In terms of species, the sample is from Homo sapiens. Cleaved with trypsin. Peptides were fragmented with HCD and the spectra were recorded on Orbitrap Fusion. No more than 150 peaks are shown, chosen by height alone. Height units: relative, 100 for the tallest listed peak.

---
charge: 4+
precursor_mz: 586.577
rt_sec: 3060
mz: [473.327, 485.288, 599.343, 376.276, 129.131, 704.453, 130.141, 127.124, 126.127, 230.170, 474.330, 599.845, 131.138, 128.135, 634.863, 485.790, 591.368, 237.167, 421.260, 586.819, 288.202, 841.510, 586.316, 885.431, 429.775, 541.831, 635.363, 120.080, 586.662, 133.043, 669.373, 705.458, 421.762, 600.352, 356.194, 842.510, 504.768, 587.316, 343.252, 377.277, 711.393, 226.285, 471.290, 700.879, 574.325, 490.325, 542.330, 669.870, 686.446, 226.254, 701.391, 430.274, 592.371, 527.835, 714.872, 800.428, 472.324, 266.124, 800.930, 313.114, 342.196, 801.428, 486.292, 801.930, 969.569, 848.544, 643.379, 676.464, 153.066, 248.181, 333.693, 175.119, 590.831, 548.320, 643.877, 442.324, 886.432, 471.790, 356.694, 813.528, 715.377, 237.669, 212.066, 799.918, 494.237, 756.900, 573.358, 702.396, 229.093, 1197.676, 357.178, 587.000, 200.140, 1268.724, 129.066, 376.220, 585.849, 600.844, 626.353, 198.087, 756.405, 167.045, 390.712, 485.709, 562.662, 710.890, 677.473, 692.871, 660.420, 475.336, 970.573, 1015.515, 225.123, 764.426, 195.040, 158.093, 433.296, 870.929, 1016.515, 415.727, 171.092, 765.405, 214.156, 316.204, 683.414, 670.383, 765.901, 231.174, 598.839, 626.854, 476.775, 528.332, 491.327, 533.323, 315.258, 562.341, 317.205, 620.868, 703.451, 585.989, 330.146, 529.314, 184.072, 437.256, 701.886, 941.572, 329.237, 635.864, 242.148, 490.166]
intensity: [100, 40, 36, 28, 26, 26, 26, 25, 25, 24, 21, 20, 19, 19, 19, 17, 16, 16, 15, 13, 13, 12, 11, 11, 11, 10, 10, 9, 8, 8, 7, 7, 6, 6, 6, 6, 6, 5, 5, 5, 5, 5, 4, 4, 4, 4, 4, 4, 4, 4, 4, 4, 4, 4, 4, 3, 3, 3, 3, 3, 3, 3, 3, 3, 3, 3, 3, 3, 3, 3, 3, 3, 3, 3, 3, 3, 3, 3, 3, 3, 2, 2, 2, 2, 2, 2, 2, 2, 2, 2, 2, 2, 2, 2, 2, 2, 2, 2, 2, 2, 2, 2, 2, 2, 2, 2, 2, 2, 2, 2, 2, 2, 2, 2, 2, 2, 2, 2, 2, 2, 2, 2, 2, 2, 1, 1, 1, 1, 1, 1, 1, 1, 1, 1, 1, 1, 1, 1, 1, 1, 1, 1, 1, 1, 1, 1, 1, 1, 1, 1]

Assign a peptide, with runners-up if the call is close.
[TMT6plex]-LFTIHQIDAC[Carbamidomethyl]TNNLPK[TMT6plex]
Estimated confidence: 99%

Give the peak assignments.
y2: 473.327
b6^2+: 485.288
b8^2+: 599.343
y1: 376.276
reporter ion: 129.131
b4: 704.453
reporter ion: 130.141
reporter ion: 127.124
reporter ion: 126.127
intact tag: 230.170
y2 isotope: 474.330
b8^2+ isotope: 599.845
reporter ion: 131.138
reporter ion: 128.135
b9^2+: 634.863
b6^2+ isotope: 485.790
b3: 591.368
y2^2+: 237.167
b5^2+: 421.260
b5: 841.510
b7^2+: 541.831
b9^2+ isotope: 635.363
F immonium: 120.080
C(cam) immonium: 133.043
b4 isotope: 705.458
b5^2+ isotope: 421.762
b8^2+ 2nd isotope: 600.352
b5 isotope: 842.510
b1: 343.252
y1 isotope: 377.277
b2: 490.325
b7^2+ isotope: 542.330
b4-H2O: 686.446
b3 isotope: 592.371
b10^2+: 714.872
int HQ: 266.124
b6^2+ 2nd isotope: 486.292
b6: 969.569
b8-NH3^2+: 590.831
b10^2+ isotope: 715.377
y2^2+ isotope: 237.669
int HQID: 494.237
b3-H2O: 573.358
int NN: 229.093
b8: 1197.676
int QID: 357.178
b9: 1268.724
b9-NH3^2+: 626.353
y2 2nd isotope: 475.336
b6 isotope: 970.573
b13-NH3^2+: 870.929
b11^2+: 765.405
int QI-CO: 214.156
b11^2+ isotope: 765.901
intact tag isotope: 231.174
b9-NH3^2+ isotope: 626.854
b6-NH3^2+: 476.775
b2 isotope: 491.327
a1: 315.258
a6: 941.572
b9^2+ 2nd isotope: 635.864
int QI: 242.148
int C[Carbamidomethyl]TNN: 490.166

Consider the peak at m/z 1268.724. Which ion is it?
The identity of the m/z 1268.724 peak is b9: the first 9 residues (LFTIHQIDA), charge 1+.

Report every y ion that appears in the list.
y1 and y2.